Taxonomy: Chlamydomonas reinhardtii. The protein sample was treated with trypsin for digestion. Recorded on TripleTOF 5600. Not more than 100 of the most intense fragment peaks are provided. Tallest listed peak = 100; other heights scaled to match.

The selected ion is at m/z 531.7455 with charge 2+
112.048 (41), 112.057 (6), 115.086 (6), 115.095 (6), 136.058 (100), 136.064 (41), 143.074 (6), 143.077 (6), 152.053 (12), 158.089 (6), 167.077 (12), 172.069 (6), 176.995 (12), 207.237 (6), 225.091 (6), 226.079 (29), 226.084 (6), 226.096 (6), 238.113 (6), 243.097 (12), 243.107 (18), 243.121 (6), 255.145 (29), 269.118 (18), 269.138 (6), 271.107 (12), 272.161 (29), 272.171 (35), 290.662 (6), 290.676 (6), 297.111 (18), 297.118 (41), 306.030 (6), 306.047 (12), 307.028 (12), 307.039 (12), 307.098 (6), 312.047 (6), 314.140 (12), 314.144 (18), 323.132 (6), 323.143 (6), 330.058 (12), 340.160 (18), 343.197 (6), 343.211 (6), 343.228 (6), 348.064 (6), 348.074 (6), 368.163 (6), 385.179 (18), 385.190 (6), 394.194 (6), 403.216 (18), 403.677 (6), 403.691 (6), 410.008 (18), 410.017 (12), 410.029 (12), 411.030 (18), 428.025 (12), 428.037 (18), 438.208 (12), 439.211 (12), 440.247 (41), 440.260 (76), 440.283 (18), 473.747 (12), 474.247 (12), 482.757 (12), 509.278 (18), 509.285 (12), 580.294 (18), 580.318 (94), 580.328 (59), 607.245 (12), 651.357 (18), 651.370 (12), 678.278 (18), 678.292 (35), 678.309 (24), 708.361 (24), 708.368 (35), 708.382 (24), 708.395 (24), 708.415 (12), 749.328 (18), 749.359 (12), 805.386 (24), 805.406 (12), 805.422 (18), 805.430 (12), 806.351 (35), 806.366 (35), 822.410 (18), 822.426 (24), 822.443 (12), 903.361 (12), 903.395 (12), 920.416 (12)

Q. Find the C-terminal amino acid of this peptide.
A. Arginine (R).

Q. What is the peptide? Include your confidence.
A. {"AANGAAS[Phospho]PAPR": "99%"}

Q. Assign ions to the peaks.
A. [(115.09, "a2"), (158.09, "y1-NH3"), (243.11, "internal ANG"), (255.15, "y2-NH3"), (272.17, "y2"), (290.66, "y6-H3PO4(2+)"), (297.12, "b4-NH3"), (314.14, "b4"), (343.21, "y3"), (368.16, "b5-NH3"), (385.18, "b5"), (403.68, "y8(2+)"), (438.21, "b6-H2O"), (440.26, "y4"), (482.76, "prec-H3PO4(2+)"), (509.29, "y5-H3PO4"), (580.32, "y6-H3PO4"), (607.25, "y5"), (651.36, "y7-H3PO4"), (678.29, "y6"), (708.38, "y8-H3PO4"), (749.33, "y7"), (806.35, "y8"), (822.43, "y9-H3PO4"), (903.36, "y9-NH3")]

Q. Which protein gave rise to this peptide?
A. SART-1 family protein (CHLRE_03g156100v5, A0A2K3DW25), residues 523 to 533.

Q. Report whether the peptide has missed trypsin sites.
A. Missed cleavages: none.

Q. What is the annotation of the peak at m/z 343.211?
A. Ion y3 is the peak at m/z 343.211: the last 3 residues (APR), charge 1+.

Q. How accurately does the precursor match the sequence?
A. The error is +10.3 ppm relative to the theoretical m/z of 531.7400.